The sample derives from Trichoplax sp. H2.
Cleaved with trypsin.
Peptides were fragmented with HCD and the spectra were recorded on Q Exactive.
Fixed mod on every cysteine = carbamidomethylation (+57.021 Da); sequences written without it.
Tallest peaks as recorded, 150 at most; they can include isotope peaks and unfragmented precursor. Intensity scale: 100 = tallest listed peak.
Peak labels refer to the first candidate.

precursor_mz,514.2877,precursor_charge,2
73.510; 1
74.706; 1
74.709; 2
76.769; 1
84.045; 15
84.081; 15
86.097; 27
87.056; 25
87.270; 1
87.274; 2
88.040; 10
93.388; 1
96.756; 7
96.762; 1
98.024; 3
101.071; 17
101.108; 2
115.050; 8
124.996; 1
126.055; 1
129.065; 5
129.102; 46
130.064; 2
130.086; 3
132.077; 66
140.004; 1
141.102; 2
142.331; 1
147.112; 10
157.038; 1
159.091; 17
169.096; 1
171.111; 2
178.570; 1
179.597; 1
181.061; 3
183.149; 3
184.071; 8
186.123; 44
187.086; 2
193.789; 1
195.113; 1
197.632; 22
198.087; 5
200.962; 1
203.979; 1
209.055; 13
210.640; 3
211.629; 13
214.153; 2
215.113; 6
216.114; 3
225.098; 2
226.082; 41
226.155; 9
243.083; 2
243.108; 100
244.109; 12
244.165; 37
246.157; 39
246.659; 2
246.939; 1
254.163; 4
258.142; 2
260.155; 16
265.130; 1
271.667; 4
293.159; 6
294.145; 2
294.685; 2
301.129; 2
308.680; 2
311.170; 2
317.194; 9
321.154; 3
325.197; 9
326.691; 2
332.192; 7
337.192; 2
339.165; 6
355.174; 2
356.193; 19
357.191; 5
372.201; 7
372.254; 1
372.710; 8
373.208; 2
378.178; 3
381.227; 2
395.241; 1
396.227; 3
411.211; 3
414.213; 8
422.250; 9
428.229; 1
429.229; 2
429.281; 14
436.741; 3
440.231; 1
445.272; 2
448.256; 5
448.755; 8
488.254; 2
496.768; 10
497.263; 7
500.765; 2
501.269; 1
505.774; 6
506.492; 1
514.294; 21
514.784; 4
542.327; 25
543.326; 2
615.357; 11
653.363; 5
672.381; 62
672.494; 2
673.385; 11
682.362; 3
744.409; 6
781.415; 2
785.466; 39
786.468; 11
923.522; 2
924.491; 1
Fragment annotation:
  84.05 imm. Q-NH3
  84.08 imm. K-NH3
  86.10 imm. L/I
  87.06 a1+
  101.07 imm. Q
  101.11 imm. K
  129.10 y1-H2O+
  130.09 y1-NH3+
  147.11 y1+
  159.09 imm. W
  171.11 int(IG)
  186.12 int(GK)
  215.11 a2+
  216.11 int(GW-CO)
  225.10 b2-H2O+
  226.08 b2-NH3+
  226.16 y2-H2O+
  243.11 b2+
  244.11 int(GW)
  244.17 y2+
  301.13 int(GWG)
  339.17 b3-NH3+
  356.19 b3+
  357.19 int(IGW)
  372.20 int(WGK)
  373.21 int(WGK) M+1
  414.21 int(IGWG)
  429.28 y4+
  448.76 y8-NH3++
  505.77 precursor-NH3++
  615.36 y5+
  672.38 y6+
  673.39 y6+ M+1
  785.47 y7+
  786.47 y7+ M+1
Candidates, best first:
1. NQIGWGKPK (0.99)
Elemental formula: C47H74N14O12
Protein match: Uncharacterized protein (TRIADDRAFT_63461, B3RIV0)
Residues: 539-547
Residues whose order the peaks leave open: N1-Q2, G6-K7
Looks chimeric with: APRPPPQQQPLGQK/3 at m/z 514.62, with b2+ 169.10, b3+ 325.20, y3+ 332.19, b4+ 422.25, y4+ 445.27, y5+ 542.33, b7+ 744.41